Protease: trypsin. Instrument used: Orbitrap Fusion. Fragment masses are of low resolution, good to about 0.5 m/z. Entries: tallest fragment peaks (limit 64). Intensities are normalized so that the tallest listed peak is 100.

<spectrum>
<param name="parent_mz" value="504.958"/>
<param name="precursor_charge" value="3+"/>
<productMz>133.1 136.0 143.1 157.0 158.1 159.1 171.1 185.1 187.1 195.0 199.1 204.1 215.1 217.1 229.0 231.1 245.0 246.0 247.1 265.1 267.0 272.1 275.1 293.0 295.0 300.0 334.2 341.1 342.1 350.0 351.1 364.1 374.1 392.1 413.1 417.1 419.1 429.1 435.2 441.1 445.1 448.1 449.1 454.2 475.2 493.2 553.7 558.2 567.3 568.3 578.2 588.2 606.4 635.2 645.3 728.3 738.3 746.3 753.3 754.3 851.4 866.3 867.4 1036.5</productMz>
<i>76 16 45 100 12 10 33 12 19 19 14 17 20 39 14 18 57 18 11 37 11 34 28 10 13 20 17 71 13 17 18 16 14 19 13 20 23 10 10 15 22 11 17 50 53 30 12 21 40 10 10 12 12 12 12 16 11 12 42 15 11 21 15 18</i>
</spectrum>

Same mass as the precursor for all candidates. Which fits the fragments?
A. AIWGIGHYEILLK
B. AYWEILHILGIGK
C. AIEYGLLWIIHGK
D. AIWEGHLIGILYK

Best fit: C
b and y ions matched: 2 for A, 4 for B, 9 for C and 1 for D.

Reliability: very high
Fragment assignments: 136.0 (immonium Y); 157.0 (a2); 171.1 (y3 2+); 185.1 (b2); 204.1 (y2); 341.1 (y3); 449.1 (a4); 454.2 (y4); 567.3 (y5); 568.3 (y5 isotope); 753.3 (y6); 754.3 (y6 isotope); 866.3 (y7); 867.4 (y7 isotope); 1036.5 (y9)